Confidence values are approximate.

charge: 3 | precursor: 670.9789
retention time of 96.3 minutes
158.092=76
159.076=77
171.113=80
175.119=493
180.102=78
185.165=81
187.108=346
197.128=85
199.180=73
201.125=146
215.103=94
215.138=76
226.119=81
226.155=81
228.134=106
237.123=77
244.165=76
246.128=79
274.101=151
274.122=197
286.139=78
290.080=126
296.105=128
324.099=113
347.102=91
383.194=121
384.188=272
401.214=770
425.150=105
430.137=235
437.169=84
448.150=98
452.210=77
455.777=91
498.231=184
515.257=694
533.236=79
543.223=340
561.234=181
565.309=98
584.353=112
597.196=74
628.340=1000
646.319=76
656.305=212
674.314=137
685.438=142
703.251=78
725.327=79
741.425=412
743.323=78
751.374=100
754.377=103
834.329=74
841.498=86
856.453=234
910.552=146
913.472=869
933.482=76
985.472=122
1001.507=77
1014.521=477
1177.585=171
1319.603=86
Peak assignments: 175.119 is y1+ +R, 401.214 is y3+ +PE, 515.257 is y4+ +N, 628.340 is y5+ +L, 741.425 is y6+ +I, 856.453 is y7+ +D, 913.472 is y8+ +G, 1014.521 is y9+ +T, 1177.585 is y10+ +Y, 274.122 is b2+ +IC[Carbamidomethyl], 561.234 is b5+ +EGT, 674.314 is b6+ +I, 158.092 is y1-NH3+, 384.188 is y3-NH3+, 498.231 is y4-NH3+, 1319.603 is y11-H2O+, 543.223 is b5-H2O+, 656.305 is b6-H2O+, 246.128 is a2+, 533.236 is a5+, 646.319 is a6+, 159.076 is int GT, 197.128 is int TI-H2O, 215.138 is int TI, 228.134 is int LN, 274.101 is int TGD, 286.139 is int GDI, 290.080 is int C[Carbamidomethyl]E, 296.105 is int C[Carbamidomethyl]Y-CO, 324.099 is int C[Carbamidomethyl]Y, 347.102 is int C[Carbamidomethyl]EG, 425.150 is int C[Carbamidomethyl]YT, 437.169 is int YTGD, 448.150 is int C[Carbamidomethyl]EGT
ID: IC[Carbamidomethyl]EGTIC[Carbamidomethyl]YTGDILNPER [0.99]
Chemical formula: C84H135N23O30S2
Precursor mass error: -1.9 ppm
Share of listed intensity explained: 72%
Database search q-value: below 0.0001
Protein match: Pyruvate carboxylase (pyc, Q5LU87)
Residues: 668-684
Organism: Ruegeria pomeroyi
Observed mass: 2009.915 Da
Stretches of unproven order: I1-C2, E3-T5, P15-E16

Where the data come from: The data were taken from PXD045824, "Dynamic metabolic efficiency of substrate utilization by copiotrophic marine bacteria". Species in the dataset: Alteromonas macleodii and Ruegeria pomeroyi DSS-3. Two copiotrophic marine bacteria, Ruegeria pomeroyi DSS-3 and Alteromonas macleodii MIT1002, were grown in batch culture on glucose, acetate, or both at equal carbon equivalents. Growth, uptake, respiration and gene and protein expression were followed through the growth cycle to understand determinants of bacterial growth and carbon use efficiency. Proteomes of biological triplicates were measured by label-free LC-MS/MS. Sample details: strain: DSS-3; material: cells; medium: acetate. The proteins had been digested by trypsin. Mass spectrometer: Orbitrap Fusion.